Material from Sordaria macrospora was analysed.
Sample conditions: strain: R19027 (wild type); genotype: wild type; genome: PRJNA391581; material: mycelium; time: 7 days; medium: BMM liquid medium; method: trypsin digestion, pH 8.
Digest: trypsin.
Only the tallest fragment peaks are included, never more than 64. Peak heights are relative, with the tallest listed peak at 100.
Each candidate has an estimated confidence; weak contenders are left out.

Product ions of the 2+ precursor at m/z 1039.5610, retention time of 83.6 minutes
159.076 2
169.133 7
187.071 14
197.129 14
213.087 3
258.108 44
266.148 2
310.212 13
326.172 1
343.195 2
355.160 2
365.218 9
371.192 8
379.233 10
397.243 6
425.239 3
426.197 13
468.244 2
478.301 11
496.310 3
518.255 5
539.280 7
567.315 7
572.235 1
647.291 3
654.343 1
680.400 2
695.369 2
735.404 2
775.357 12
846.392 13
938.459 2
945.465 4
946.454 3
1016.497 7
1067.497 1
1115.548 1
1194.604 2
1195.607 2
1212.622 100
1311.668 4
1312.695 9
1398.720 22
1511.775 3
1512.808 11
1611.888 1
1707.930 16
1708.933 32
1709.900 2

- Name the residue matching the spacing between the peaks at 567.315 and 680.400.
  Measured gap 113.085 versus residue mass 113.084: a match to leucine or isoleucine (L/I).

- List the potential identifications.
  DAALPVISVPVAVAGAEGGEQK, probability 0.99

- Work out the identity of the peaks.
  518.255	y5
647.291	y6
775.357	y8
846.392	y9
945.465	y10
1016.497	y11
1212.622	y13
1398.720	y15
1707.930	y18
187.071	b2
258.108	b3
371.192	b4
468.244	b5
567.315	b6
680.400	b7
1194.604	y13-H2O
1195.607	y13-NH3
159.076	a2
343.195	a4
169.133	int. PV-CO
197.129	int. PV
310.212	int. LPV
397.243	int. PVIS
496.310	int. PVISV
1708.933	y18 isotope

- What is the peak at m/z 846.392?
  Peak m/z 846.392 -> y9: the last 9 residues (AGAEGGEQK), charge 1+.

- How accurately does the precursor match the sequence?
  Referenced to the computed m/z of 1039.5600, the error is +0.9 ppm.

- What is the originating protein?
  Chromatin remodeling complex subunit (SMACR_09332, A0A8S8ZGI1), residues 63 to 84.

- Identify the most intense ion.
  m/z 1212.622 represents y13, namely the last 13 residues (PVAVAGAEGGEQK), charge 1+.